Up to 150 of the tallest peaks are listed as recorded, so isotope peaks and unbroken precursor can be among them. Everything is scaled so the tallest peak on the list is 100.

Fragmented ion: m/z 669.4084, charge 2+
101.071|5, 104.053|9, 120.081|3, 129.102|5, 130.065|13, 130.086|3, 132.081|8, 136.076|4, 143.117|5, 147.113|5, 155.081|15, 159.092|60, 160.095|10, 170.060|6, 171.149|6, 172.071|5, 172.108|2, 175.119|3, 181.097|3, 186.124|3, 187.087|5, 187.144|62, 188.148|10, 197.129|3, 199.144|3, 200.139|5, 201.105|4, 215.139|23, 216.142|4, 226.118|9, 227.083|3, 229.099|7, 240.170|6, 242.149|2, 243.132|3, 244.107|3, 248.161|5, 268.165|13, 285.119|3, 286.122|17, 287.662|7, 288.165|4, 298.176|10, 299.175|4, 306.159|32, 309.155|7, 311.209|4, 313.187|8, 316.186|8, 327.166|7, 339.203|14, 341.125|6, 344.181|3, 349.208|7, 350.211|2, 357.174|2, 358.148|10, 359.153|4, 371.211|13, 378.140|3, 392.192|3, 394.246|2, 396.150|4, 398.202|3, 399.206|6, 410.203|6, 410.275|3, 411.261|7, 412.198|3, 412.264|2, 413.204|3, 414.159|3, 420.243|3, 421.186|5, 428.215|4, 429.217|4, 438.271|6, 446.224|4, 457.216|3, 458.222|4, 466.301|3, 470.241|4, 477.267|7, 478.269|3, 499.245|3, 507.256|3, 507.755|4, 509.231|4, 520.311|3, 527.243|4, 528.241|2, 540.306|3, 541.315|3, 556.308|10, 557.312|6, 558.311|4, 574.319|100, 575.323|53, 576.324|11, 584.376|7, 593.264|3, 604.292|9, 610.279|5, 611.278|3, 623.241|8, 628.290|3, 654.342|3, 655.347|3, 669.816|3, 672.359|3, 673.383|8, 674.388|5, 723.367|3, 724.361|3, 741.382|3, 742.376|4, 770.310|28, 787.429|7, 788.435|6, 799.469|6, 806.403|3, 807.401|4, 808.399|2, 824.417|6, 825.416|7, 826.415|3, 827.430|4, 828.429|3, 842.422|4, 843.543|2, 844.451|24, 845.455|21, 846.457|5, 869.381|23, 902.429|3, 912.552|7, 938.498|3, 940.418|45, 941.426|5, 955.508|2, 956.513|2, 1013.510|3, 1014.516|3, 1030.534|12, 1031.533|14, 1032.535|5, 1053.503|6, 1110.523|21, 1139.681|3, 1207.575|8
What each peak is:
y1: 147.113
y5: 584.376
y7: 799.469
y8: 912.552
y10: 1139.681
b2: 199.144
b3: 313.187
y1-H2O: 129.102
y1-NH3: 130.086
a2: 171.149
immonium Q: 101.071
Peptide: VVNILSQPLNLK (90%)
Chemical formula: C61H108N16O17
Calculated monoisotopic mass: 1336.8078 Da
Backbone bonds with an ion: 6 of 11
From protein: non-reducing end alpha-L-arabinofuranosidase (PBR_2496, D8DZD6)
Protein positions: 788-799
Observed mass: 1336.802 Da
Order taken from the database: S6-Q7, P8-L11
Likely co-fragmented peptide: MPGIAVFSDDMR (2+, m/z 669.81): y1 175.119, b2 229.099, b3 286.122, y2 306.159, b4 399.206, y3 421.186, b5 470.241, y6 770.310, y7 869.381, y8 940.418, y9 1053.503, y10 1110.523, y11 1207.575

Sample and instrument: Species: Segatella baroniae B14. Protein extraction, SDS-PAGE, in-gel tryptic digest, STAGE tips; nano-LC (C18, 110 min gradient) on Q Exactive HF-X, label-free quantification with MaxQuant. Experimental condition: strain: B14; material: cells; medium: M2-B. Protein cleavage by trypsin. Frag. method: HCD.